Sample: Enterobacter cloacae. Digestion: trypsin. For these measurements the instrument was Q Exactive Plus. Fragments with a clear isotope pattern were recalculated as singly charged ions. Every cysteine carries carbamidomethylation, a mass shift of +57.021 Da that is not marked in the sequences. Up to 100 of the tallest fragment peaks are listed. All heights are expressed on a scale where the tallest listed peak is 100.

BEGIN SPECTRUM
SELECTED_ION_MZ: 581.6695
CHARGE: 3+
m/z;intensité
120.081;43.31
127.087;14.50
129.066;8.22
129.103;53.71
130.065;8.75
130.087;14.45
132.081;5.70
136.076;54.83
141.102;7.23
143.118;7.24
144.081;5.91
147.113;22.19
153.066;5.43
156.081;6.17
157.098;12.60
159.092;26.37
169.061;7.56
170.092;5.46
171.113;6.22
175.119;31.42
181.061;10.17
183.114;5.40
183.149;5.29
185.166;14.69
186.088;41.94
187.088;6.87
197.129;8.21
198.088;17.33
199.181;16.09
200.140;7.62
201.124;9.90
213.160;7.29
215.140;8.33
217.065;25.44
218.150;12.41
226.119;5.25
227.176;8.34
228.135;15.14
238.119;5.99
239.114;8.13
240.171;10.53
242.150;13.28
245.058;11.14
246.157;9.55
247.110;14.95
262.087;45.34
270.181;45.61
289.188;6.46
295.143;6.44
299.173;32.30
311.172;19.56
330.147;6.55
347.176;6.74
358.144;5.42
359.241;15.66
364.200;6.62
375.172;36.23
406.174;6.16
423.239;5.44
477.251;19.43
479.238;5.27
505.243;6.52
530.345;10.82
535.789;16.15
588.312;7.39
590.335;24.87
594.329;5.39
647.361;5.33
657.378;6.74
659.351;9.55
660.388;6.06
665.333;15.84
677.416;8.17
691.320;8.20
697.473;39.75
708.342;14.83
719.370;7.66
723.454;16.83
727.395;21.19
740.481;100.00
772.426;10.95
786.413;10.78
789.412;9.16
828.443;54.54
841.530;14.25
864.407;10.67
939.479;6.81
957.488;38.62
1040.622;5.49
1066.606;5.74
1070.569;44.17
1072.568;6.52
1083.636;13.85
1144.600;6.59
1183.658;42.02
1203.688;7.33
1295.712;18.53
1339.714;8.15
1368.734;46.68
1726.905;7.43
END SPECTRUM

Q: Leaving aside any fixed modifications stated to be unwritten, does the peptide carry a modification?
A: Yes. On the peptide: carbamylation on K13.

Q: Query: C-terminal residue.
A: Arginine, written R.

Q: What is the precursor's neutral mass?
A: In daltons, 1741.987, from (m/z − 1.00728) × 3.

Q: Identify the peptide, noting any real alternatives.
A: GVIVQYGGQTPLK[+43.0058]LAR
Reliability: fairly high, 90%

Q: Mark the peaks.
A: 175.119 is y1; 246.157 is y2; 359.241 is y3; 530.345 is y4; 740.481 is y6; 841.530 is y7; 1083.636 is y10; 157.098 is b2; 270.181 is b3; 723.454 is y6-NH3; 1066.606 is y10-NH3; 129.103 is a2; 406.174 is int(QYGG); 136.076 is imm Y

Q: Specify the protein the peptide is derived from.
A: Carbamoyl phosphate synthase large chain (carB, A0AB37VDU7), residues 637 to 652; it is shared, with other genes numbering 1.

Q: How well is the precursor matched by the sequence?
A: From the calculated m/z, 581.6686, an error of +1.6 ppm follows.

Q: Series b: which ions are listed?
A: b2 and b3.